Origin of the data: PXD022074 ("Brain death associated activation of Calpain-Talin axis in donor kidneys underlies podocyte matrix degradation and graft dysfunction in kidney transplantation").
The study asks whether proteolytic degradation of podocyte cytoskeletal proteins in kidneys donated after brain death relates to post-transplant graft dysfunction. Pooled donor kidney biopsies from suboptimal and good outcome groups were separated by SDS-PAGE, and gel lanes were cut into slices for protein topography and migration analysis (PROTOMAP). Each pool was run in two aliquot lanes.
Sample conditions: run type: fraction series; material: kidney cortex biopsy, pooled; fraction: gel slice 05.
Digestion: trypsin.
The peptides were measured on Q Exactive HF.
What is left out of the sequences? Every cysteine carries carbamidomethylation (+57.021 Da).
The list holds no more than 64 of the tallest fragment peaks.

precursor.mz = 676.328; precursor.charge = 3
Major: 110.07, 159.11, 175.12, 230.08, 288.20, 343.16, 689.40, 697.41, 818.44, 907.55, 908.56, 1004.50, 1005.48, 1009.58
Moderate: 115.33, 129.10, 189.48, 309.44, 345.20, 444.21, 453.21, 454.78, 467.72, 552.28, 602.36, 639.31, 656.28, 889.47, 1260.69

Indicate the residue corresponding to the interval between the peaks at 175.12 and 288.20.
The peaks are 113.08 apart, matching leucine or isoleucine (L/I) with residue mass 113.08.

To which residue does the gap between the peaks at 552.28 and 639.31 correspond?
gap=87.03; residue=serine (S); residue mass=87.03

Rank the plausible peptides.
SVEHVSPDTADAESGKEIR
Confidence: confident

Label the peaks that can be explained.
110.07 (immonium H) | 159.11 (a2) | 175.12 (y1) | 288.20 (y2) | 345.20 (y6 2+) | 453.21 (b4) | 467.72 (b9-H2O 2+) | 552.28 (b5) | 602.36 (y5) | 639.31 (b6) | 689.40 (y6) | 818.44 (y7) | 889.47 (y8) | 1004.50 (y9)

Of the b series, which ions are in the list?
b4, b5 and b6.

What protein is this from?
RB1-inducible coiled-coil protein 1 (RB1CC1, Q8TDY2), residues 261 to 279.

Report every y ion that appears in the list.
y1, y2, y5, y6, y7, y8 and y9.

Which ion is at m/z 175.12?
mz=175.12; ion=y1; description=the last residue (R), charge 1+